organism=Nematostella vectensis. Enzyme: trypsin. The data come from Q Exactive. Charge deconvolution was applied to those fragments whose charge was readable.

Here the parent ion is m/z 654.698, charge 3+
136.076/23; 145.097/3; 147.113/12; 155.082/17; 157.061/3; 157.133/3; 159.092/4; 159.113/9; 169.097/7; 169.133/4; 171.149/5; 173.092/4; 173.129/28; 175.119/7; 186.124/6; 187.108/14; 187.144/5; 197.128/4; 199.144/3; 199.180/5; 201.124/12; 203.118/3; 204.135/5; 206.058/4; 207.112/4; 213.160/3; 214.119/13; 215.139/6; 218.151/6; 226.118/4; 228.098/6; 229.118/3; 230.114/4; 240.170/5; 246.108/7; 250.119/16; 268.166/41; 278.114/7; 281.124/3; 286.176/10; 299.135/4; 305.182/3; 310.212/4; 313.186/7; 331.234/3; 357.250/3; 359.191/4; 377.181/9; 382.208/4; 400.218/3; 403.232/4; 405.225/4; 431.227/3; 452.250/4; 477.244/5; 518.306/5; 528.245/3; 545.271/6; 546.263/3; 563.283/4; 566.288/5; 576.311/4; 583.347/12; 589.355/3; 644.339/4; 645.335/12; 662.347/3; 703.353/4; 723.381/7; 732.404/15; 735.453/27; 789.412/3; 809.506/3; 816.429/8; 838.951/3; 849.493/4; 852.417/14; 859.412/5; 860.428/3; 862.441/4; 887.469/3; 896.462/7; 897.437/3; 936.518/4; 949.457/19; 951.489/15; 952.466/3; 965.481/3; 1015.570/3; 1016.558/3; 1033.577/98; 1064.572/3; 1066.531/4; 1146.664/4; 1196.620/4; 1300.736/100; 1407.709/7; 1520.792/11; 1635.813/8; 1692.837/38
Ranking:
1. VSVVNYPGLPSNPGHLIAK (confidence 99%)
Chemical formula: C90H144N24O25
Calculated monoisotopic mass: 1961.0734 Da
Matched intensity: 58%
Protein: Uncharacterized protein (NEMVEDRAFT_v1g242678, A7S3X8)
Protein positions: 229-247
Organism: Nematostella vectensis
Measured neutral mass: 1961.072 Da
Order taken from the database: V1-S2, V4-N5, P7-G8, P13-L16
Interpreted peaks:
mz,ion
136.08,imm. Y
147.11,y_1
155.08,internal-PG
159.11,a_2
169.10,b_2-18
171.15,internal-VV-28
186.12,internal-VN-28
187.11,b_2
199.14,internal-VV
201.12,y_2-17
214.12,internal-VN
218.15,y_2
250.12,internal-NY-28
268.17,b_3-18
278.11,internal-NY
281.12,internal-PSN-18
286.18,b_3
299.14,internal-PSN
313.19,internal-VVN
331.23,y_3
377.18,internal-VNY
400.22,internal-SVVN
405.23,internal-PGHL
431.23,internal-YPGL
452.25,internal-PGLPS
518.31,internal-PGHLI
644.34,b_6-18
662.35,b_6
732.40,y_14^2
735.45,y_7
816.43,b_8
838.95,y_16^2
849.49,y_8
936.52,y_9
1015.57,y_10-18
1016.56,y_10-17
1033.58,y_10
1146.66,y_11
1300.74,y_13